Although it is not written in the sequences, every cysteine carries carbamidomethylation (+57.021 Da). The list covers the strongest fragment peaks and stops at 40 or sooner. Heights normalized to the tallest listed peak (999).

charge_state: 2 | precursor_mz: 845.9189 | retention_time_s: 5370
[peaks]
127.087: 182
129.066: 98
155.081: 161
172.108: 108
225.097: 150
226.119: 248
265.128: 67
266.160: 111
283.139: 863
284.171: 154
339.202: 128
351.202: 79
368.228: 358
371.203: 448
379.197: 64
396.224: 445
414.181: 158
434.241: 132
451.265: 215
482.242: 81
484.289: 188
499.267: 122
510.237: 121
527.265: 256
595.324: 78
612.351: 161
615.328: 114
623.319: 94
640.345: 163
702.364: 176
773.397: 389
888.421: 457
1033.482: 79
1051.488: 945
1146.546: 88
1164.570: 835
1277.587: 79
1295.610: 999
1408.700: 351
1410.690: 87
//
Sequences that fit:
1. GPQIMLYDASMISHK [99%]
Chemical formula: C74H119N19O22S2
Calculated mass: 1689.8218 Da
Explained intensity: 88%
Protein's organism: Bacillus atrophaeus
Observed mass: 1689.823 Da
Labelled peaks: 127.087 -> a(2) | 155.081 -> b(2) | 225.097 -> SH internal | 226.119 -> PQ internal | 265.128 -> b(3)-H2O | 266.160 -> y(2)-H2O | 283.139 -> b(3) | 284.171 -> y(2) | 339.202 -> PQI internal | 368.228 -> a(4) | 371.203 -> y(3) | 379.197 -> b(4)-NH3 | 396.224 -> b(4) | 484.289 -> y(4) | 499.267 -> a(5) | 510.237 -> b(5)-NH3 | 527.265 -> b(5) | 612.351 -> a(6) | 615.328 -> y(5) | 623.319 -> b(6)-NH3 | 640.345 -> b(6) | 702.364 -> y(6) | 773.397 -> y(7) | 888.421 -> y(8) | 1033.482 -> y(9)-H2O | 1051.488 -> y(9) | 1164.570 -> y(10) | 1295.610 -> y(11) | 1408.700 -> y(12)

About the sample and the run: Origin (species): Bacillus atrophaeus ATCC 9372. Sample details: strain: ATCC 9372; material: spores; extract: SDS-PAGE single band, trypsin digest. Proteins were cut into peptides with trypsin. Measured on Q Exactive HF.